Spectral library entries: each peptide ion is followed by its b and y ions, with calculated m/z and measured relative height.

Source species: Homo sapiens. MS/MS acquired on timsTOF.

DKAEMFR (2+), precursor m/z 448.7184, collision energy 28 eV
315.166	31	b3+
444.209	40	b4+
453.228	25	y3+
582.270	69	y4+
653.308	100	y5+

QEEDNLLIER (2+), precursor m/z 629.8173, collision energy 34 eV
304.162	23	y2+
417.246	58	y3+
530.330	100	y4+
643.414	48	y5+
757.457	42	y6+
955.473	59	b8+
1001.526	31	y8+
1084.516	37	b9+
1130.569	66	y9+

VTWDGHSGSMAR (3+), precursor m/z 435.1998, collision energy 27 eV
373.174	67	y7++
377.197	23	y3+
392.175	4	b7++
459.198	43	y9++
464.201	25	b9++
464.229	26	y4+
521.250	48	y5+
529.722	37	b10++
552.238	83	y10++
602.762	23	y11++
608.282	100	y6+
745.341	57	y7+
802.362	42	y8+
917.389	30	y9+

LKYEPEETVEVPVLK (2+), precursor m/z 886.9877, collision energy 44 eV
242.186	100	b2+
405.250	48	b3+
456.318	62	y4+
534.292	54	b4+
631.345	22	b5+
684.429	60	y6+
760.388	36	b6+
783.497	23	y7+
884.545	75	y8+
889.430	48	b7+
1218.589	86	b10+
1239.683	27	y11+
1317.657	93	b11+
1513.778	10	b13+
1531.789	10	y13+

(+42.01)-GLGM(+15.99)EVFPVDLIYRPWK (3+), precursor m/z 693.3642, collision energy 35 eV
333.192	87	y2+
431.750	75	y6++
488.292	73	y7++
717.401	58	y11++
749.409	55	y5+
766.935	73	y12++
831.456	100	y13++
862.493	86	y6+
975.577	63	y7+
1090.604	82	y8+

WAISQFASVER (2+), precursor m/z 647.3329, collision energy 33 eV
258.124	58	b2+
304.162	38	y2+
371.208	77	b3+
458.240	67	b4+
490.262	72	y4+
561.299	100	y5+
586.298	60	b5+
708.367	59	y6+
804.404	7	b7+
836.426	32	y7+
923.458	100	y8+
1036.542	33	y9+
1107.579	41	y10+

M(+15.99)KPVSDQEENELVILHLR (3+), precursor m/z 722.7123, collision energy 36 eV
276.138	21	b2+
288.203	43	y2+
326.219	51	y5++
373.190	39	b3+
375.753	44	y6++
401.692	36	b7++
425.262	47	y3+
432.295	73	y7++
466.213	72	b8++
472.259	28	b4+
530.734	61	b9++
538.346	70	y4+
559.291	32	b5+
587.756	29	b10++
618.359	36	y10++
651.430	79	y5+
652.277	51	b11++
674.318	19	b6+
708.819	52	b12++
750.498	100	y6+
758.353	24	b13++
802.376	45	b7+
804.423	53	y13++
847.939	51	y14++
863.583	32	y7+
897.473	62	y15++
931.419	38	b8+
939.967	41	b16++
946.000	47	y16++
992.625	38	y8+
996.509	33	b17++
1060.462	29	b9+
1106.668	42	y9+
1174.505	8	b10+
1235.711	26	y10+
1303.547	25	b11+
1416.631	22	b12+